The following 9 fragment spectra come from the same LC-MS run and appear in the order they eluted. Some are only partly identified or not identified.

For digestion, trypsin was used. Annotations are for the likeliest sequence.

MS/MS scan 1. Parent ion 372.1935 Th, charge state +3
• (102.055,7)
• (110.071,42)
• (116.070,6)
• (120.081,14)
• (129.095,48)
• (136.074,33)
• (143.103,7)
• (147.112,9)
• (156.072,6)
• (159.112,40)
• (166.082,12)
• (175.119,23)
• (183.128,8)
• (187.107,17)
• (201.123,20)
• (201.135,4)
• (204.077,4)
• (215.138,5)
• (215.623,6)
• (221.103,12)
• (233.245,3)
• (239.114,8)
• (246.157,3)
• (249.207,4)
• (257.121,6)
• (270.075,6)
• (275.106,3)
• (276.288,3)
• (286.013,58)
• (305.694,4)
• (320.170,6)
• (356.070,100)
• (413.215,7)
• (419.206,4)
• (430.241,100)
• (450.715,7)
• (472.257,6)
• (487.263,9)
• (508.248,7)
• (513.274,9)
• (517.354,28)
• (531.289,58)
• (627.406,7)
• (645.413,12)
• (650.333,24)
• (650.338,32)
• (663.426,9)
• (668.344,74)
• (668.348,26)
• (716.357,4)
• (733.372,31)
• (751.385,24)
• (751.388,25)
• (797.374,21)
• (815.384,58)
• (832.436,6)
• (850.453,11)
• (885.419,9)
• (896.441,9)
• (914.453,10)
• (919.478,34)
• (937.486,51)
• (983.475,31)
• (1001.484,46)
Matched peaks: y1 at 175.12; y2 at 246.16; y4 at 430.24; y4^2 at 215.62; y5 at 531.29; y6 at 668.35; y7 at 815.38; y8 at 914.45; y9 at 1001.48; b2 at 201.12; y4-NH3 at 413.22; y5-H2O at 513.27; y6-H2O at 650.34; y7-CH4SO at 751.39; y7-H2O at 797.37; y8-CH4SO at 850.45; y8-H2O at 896.44; y9-CH4SO at 937.49; y9-H2O at 983.48; imm. H at 110.07
Call: LSVM[Oxidation]HTPSAR
Probability: 0.99
PTMs: oxidation on M4 | Precursor error: -1.3 ppm | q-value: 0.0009 | Residues whose order the peaks leave open: P7-S8

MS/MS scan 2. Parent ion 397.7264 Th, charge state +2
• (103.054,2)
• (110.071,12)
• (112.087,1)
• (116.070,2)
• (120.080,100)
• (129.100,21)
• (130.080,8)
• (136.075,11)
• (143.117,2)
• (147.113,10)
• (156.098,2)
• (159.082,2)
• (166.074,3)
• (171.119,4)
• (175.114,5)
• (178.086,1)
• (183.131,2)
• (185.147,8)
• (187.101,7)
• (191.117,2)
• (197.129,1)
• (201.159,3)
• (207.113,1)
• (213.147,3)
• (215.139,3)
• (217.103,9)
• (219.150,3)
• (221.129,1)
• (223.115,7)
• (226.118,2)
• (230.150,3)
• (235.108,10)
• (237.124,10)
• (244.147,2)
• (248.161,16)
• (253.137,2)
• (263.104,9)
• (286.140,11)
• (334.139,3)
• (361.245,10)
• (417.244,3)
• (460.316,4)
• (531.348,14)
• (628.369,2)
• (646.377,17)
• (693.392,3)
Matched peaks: y1 at 147.11; y2 at 248.16; y3 at 361.25; y4 at 460.32; y5 at 531.35; y6 at 646.38; b2 at 263.10; b3 at 334.14; y2-H2O at 230.15; y6-H2O at 628.37; a2 at 235.11; LT-H2O internal at 197.13; LT internal at 215.14; DAV internal at 286.14; imm. F at 120.08
Call: FDAVLTK as its M+1 isotope
Probability: 0.99
PTMs: none | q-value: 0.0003 | Residues whose order the peaks leave open: none

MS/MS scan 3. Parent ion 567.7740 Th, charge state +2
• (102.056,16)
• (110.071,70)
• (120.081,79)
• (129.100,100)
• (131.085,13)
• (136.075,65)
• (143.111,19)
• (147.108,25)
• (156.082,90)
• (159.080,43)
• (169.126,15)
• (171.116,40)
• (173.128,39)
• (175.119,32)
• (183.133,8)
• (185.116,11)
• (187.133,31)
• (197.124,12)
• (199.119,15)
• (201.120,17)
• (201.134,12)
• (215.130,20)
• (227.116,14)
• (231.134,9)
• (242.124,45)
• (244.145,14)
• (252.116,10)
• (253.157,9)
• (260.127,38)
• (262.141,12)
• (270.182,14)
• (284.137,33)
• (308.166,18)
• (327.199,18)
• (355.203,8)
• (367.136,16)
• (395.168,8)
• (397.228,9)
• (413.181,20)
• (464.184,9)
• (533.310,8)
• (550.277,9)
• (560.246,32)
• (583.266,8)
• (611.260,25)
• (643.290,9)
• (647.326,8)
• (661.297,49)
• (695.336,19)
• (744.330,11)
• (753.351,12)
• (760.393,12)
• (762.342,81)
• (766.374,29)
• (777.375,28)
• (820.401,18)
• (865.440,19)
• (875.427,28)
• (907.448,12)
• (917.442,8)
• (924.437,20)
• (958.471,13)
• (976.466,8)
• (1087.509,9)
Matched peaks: y2 at 227.12; y3 at 284.14; y4 at 413.18; y5 at 560.25; y6 at 661.30; y7 at 762.34; y8 at 875.43; y9 at 976.47; b3 at 260.13; y4-H2O at 395.17; y6-H2O at 643.29; y7-H2O at 744.33; y9-H2O at 958.47; b4-H2O at 355.20; imm. E at 102.06; imm. H at 110.07; imm. F at 120.08
Call: TGTLTTFEGAH
Probability: 0.99
PTMs: none | Precursor error: -1.6 ppm | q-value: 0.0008 | Residues whose order the peaks leave open: T1-G2, A10-H11

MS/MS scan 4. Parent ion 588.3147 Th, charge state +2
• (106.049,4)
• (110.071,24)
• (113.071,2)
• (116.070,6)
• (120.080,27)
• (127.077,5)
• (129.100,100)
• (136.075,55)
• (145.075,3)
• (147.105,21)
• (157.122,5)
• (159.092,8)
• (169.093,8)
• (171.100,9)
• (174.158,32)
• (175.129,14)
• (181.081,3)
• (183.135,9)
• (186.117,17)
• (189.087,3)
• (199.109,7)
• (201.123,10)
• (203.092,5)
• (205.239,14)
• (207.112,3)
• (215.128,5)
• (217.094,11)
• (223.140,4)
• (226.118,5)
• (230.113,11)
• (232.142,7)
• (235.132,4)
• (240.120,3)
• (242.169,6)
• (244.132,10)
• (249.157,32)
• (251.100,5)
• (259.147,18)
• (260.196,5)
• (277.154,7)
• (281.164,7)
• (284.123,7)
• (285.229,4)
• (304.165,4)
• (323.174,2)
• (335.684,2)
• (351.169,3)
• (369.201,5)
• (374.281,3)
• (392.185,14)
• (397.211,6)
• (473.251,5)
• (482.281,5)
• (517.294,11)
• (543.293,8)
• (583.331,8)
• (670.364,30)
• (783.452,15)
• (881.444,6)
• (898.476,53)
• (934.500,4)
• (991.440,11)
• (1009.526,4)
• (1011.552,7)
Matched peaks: y2 at 232.14; y3 at 369.20; y4 at 482.28; y5 at 583.33; y6 at 670.36; y6^2 at 335.68; y7 at 783.45; y8 at 898.48; y9 at 1011.55; b2 at 277.15; b3 at 392.19; y8-NH3 at 881.44; b2-H2O at 259.15; a2 at 249.16; imm. H at 110.07; imm. Y at 136.08
Call: YLDLSTIHGR as its M+1 isotope
Probability: 0.50
Runners-up: YLDLSTLHGR as its M+1 isotope 0.50
These differ only by I and L, which have the same mass.

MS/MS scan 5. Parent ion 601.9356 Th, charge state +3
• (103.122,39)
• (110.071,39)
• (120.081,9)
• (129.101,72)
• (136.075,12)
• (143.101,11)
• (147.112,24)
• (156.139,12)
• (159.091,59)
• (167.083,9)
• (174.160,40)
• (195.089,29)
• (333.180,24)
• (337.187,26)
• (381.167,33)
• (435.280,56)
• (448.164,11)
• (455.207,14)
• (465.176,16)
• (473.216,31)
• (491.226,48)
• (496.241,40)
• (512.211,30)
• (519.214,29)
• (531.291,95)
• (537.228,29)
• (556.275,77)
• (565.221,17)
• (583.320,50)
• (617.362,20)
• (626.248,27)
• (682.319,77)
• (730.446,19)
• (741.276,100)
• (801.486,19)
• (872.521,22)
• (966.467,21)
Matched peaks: y1 at 147.11; y3 at 333.18; y4 at 496.24; y5 at 682.32; y8 at 966.47; b2 at 195.09; b3 at 381.17; b4 at 512.21; b5 at 626.25; b6 at 741.28; y1-H2O at 129.10; WYD internal at 465.18; imm. H at 110.07; imm. Y at 136.08; imm. W at 159.09
Call: HGWMNDPNGLWYDAK
Probability: 0.99
PTMs: none | Precursor error: +0.8 ppm | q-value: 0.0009 | Residues whose order the peaks leave open: H1-G2, N8-L10, D13-A14

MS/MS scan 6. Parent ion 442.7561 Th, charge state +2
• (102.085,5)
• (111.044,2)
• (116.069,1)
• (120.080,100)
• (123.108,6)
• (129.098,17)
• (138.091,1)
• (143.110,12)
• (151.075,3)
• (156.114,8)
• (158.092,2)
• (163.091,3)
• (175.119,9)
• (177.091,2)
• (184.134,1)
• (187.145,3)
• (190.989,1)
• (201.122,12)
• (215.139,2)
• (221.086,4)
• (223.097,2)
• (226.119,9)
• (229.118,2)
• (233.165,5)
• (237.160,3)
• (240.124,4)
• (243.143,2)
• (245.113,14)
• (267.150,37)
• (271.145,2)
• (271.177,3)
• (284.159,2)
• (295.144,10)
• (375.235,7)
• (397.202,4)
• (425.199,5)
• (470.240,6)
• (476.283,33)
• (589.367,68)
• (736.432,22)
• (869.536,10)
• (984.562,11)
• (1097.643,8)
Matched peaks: y1 at 175.12; y3 at 375.24; y4 at 476.28; y5 at 589.37; y6 at 736.43; b2 at 295.14; y1-NH3 at 158.09; y2-NH3 at 271.18; a2 at 267.15; IT-CO internal at 187.15; SL internal at 201.12; IT internal at 215.14; imm. F at 120.08
Call: FFITSLR as its M+1 isotope
Probability: 0.45
Runners-up: FFITSIR as its M+1 isotope 0.45
These differ only by I and L, which have the same mass.

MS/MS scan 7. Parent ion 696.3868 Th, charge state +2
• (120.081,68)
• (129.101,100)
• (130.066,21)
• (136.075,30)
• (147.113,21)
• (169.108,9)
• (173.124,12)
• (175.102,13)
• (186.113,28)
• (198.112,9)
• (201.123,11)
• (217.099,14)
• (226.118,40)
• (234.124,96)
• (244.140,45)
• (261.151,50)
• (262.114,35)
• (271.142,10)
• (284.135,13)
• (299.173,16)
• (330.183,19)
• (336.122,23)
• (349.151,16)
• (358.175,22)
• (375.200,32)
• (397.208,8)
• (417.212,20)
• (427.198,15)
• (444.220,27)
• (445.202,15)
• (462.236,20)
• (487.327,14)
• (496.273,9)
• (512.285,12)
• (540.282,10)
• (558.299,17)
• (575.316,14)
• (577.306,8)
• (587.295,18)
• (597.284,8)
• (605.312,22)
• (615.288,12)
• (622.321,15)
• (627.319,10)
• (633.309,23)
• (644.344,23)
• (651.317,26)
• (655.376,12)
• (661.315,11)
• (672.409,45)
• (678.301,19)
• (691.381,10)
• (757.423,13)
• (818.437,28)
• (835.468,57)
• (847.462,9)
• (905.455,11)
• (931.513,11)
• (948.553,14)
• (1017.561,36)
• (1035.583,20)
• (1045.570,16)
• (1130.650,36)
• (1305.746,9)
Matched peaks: y1 at 147.11; y2 at 261.15; y4 at 487.33; y6 at 672.41; y7 at 835.47; y8 at 948.55; y9 at 1017.56; y10 at 1130.65; b2 at 262.11; b3 at 375.20; b4 at 444.22; b8 at 905.46; y1-H2O at 129.10; y6-NH3 at 655.38; y7-NH3 at 818.44; y8-NH3 at 931.51; b3-NH3 at 358.18; b4-NH3 at 427.20; b5-NH3 at 540.28; a2 at 234.12; GQL internal at 299.17; YGQ internal at 349.15; LYGQ internal at 462.24; imm. F at 120.08; imm. Y at 136.08
Call: NFLS[Dehydrated]LYGQLLNK
Probability: 0.90
PTMs: dehydration on S4 | Precursor error: -1.3 ppm | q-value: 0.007 | Residues whose order the peaks leave open: N1-F2, G7-Q8

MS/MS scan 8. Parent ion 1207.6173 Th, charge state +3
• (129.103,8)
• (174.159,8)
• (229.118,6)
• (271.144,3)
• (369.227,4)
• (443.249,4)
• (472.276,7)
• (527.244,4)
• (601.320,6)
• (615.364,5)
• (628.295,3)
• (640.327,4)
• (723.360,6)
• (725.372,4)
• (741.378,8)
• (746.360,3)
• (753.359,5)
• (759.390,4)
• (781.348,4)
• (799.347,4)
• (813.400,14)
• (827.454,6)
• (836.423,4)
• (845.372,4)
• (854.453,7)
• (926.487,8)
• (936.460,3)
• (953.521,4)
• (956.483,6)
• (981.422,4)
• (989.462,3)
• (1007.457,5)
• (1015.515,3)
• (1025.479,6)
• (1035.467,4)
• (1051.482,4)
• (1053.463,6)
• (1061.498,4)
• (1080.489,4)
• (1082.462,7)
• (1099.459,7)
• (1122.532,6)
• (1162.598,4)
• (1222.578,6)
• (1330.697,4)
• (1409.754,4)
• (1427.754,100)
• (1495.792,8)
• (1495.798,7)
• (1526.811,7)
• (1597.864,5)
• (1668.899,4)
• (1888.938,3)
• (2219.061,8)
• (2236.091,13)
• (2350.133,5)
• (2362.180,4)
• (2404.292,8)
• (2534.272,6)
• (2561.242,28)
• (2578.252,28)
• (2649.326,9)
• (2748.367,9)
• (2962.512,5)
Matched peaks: y4 at 472.28; y5 at 601.32; y7 at 813.40; y8 at 926.49; y10 at 1162.60; y12 at 1330.70; y13 at 1427.75; y14 at 1526.81; y15 at 1597.86; y16 at 1668.90; y23 at 2362.18; y25 at 2534.27; y26 at 2649.33; y27 at 2748.37; y29 at 2962.51; b2 at 229.12; b4 at 443.25; b7 at 759.39; y1-H2O at 129.10; y13-H2O at 1409.75; b6-H2O at 640.33; b7-H2O at 741.38; b8-H2O at 854.45; b9-H2O at 953.52; b26-NH3 at 2578.25; PPAHVL internal at 615.36
Call: IDLTNTTLVDTATYSAEAAAAVPPAHVLPDEPIDK as its M+1 isotope
Probability: 0.99
PTMs: none | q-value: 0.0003 | Residues whose order the peaks leave open: I1-D2, L3-T4, N5-T6, T11-A12, T13-A19, P24-A25, H26-V27, P29-D30, P32-K35

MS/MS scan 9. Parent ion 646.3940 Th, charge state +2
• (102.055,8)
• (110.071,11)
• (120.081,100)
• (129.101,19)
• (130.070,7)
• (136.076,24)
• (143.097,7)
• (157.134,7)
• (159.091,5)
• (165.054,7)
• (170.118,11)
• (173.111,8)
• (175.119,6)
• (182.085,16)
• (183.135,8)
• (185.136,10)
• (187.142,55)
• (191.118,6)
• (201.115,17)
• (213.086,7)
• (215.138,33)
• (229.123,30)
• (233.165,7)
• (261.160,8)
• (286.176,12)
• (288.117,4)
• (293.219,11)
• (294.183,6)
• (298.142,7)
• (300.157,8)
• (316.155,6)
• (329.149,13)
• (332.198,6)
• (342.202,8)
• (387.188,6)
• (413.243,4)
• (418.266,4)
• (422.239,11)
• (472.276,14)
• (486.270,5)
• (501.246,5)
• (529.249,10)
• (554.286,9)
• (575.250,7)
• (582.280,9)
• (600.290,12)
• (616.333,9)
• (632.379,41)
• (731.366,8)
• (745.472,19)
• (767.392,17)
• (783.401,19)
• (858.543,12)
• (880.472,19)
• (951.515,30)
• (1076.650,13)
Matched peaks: y3 at 422.24; y5 at 632.38; y7 at 858.54; y9 at 1076.65; b2 at 215.14; b3 at 286.18; y1-H2O at 129.10; a2 at 187.14; LAF internal at 332.20; PIFQ internal at 486.27; imm. F at 120.08
Call: TLAFLLPIFQK as its M+1 isotope
Probability: 0.99
PTMs: none | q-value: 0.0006 | Residues whose order the peaks leave open: T1-L2, P7-I8, F9-K11